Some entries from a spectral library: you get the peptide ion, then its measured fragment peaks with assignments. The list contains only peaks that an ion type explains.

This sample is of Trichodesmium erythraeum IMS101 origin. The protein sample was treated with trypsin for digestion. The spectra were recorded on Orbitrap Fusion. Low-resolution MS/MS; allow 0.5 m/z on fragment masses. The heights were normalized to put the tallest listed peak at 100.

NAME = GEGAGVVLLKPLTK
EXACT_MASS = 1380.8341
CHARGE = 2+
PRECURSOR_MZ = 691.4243
m/z 129.07 intensiteit 39 y1-H2O
m/z 147.12 intensiteit 42 y1
m/z 159.06 intensiteit 25 a2
m/z 187.00 intensiteit 32 b2
m/z 216.10 intensiteit 68 a3
m/z 230.16 intensiteit 29 y2-H2O
m/z 244.07 intensiteit 78 b3
m/z 248.10 intensiteit 29 y2
m/z 458.21 intensiteit 100 y4
m/z 459.27 intensiteit 27 y4 iso1
m/z 586.23 intensiteit 25 y5
m/z 699.34 intensiteit 37 y6
m/z 812.50 intensiteit 29 y7
m/z 911.55 intensiteit 41 y8
Conf.: almost certain, 99%

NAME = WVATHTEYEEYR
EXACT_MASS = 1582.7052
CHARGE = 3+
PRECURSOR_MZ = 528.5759
m/z 136.06 intensiteit 29 Imm-Y
m/z 159.09 intensiteit 54 Imm-W
m/z 175.15 intensiteit 42 y1
m/z 258.16 intensiteit 72 a2
m/z 338.19 intensiteit 81 y2
m/z 563.74 intensiteit 41 y8^2+
m/z 596.24 intensiteit 48 y4
m/z 597.27 intensiteit 23 y4 iso1
m/z 614.16 intensiteit 26 y9^2+
m/z 759.29 intensiteit 49 y5
m/z 760.23 intensiteit 30 y5 iso1
m/z 888.40 intensiteit 78 y6
m/z 989.33 intensiteit 100 y7
m/z 990.33 intensiteit 42 y7 iso1
Conf.: highly likely, 95%
Alternatives: WAVTHTEYEEYR (less likely, 5%)